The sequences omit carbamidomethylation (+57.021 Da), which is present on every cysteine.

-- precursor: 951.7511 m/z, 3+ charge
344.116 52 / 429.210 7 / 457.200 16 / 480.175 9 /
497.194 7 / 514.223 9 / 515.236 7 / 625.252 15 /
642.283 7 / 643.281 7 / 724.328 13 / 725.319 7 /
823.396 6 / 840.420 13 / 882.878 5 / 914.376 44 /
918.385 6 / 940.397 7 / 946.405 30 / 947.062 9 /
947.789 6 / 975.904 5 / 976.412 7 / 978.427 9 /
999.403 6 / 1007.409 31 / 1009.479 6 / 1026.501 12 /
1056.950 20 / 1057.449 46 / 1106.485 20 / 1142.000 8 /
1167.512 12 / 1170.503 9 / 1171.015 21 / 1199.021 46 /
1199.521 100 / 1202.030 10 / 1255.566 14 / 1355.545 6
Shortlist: {"DNNLGGAVVWPLDM[Oxidation]DDFSGSFCHQR": 0.90}
Monoisotopic mass: 2852.2283 Da; Precursor error: +1.1 ppm; Explained intensity: 80%; Protein's organism: Mus musculus; Neutral mass: 2852.231 Da; Stretches of unproven order: D1-N3, P11-M14, D15-F17, S18-R25
Assigned peaks: y8+ (978.427); y11+ (1355.545); y15++ (914.376); y16++ (1007.409); y17++ (1056.950); y18++ (1106.485); y19++ (1142.000); y20++ (1170.503); y21++ (1199.021); y22++ (1255.566); b3+ (344.116); b4+ (457.200); b5+ (514.223); b7+ (642.283); b9+ (840.420); b10+ (1026.501); b5-NH3+ (497.194); b7-NH3+ (625.252); b8-NH3+ (724.328); b9-NH3+ (823.396); b10-NH3+ (1009.479); a4+ (429.210); y17++ iso1 (1057.449); y20++ iso1 (1171.015); y21++ iso1 (1199.521)

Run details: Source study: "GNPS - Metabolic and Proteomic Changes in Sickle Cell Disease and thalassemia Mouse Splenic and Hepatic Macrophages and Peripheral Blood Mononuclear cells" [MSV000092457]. Organism of origin: Mus musculus. The study asks how macrophage metabolism and proteome are reprogrammed in two mouse models of beta-globin disorders: Berkeley sickle cell mice (Berk-ss) and beta-thalassemia mice (Hbbth3/+). Both are compared with background C57BL6/J mice. Spleen macrophages, liver macrophages and peripheral blood mononuclear cells were profiled by metabolomics and proteomics. The sample: material: spleen macrophages; health: beta-thalassemia; genotype: Hbbth3/+ (heterozygous beta1/beta2 globin deletion). Protease for the digest: trypsin. What were the spectra measured on? timsTOF Pro 2.